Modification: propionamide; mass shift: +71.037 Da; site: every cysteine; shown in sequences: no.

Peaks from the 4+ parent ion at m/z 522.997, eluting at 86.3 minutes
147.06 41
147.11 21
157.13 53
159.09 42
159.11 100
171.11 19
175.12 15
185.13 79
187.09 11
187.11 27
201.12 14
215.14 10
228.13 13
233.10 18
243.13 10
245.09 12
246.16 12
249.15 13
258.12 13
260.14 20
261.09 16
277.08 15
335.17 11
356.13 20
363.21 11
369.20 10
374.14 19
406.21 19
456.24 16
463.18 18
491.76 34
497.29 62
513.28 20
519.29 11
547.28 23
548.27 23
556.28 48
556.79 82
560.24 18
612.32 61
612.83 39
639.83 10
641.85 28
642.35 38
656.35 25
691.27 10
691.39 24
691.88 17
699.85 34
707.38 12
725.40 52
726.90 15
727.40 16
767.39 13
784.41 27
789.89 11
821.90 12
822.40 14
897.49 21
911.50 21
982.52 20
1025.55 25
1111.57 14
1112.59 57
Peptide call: SVM[Oxidation]EPMCLEAWLDGHRK, 65% or SVMEPM[Oxidation]CLEAWLDGHRK, 30%
These differ only in where the modification sits.
Organism: Bos taurus | Observed mass: 2087.959 Da
Peak labels (top candidate): 159.11 (a2), 497.29 (y4), 612.32 (y5), 725.40 (y6), 556.28 (y9^2+), 159.09 (imm(W)), 612.83 (y10^2+), 699.85 (y11^2+), 491.76 (y8^2+), 187.11 (b2), 547.28 (y9-H2O^2+), 147.11 (y1), 911.50 (y7), 356.13 (internal M[Oxidation]EP-H2O), 982.52 (y8), 374.14 (internal M[Oxidation]EP), 560.24 (b5), 463.18 (b4), 456.24 (y7^2+), 277.08 (internal M[Oxidation]E), 1111.57 (y9), 249.15 (y4^2+), 258.12 (internal AW), 707.38 (y6-H2O), 363.21 (y6^2+), 243.13 (internal LE), 215.14 (internal LE-CO)

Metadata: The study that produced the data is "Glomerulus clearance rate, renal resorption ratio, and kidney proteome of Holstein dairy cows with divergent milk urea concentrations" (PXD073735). This sample is of Bos taurus origin. Experimental condition: strain: German Holstein; material: kidney cortex and medulla; medium: total mixed ration, 15% crude protein. Proteins were cut into peptides with trypsin. For these measurements the instrument was Q Exactive HF.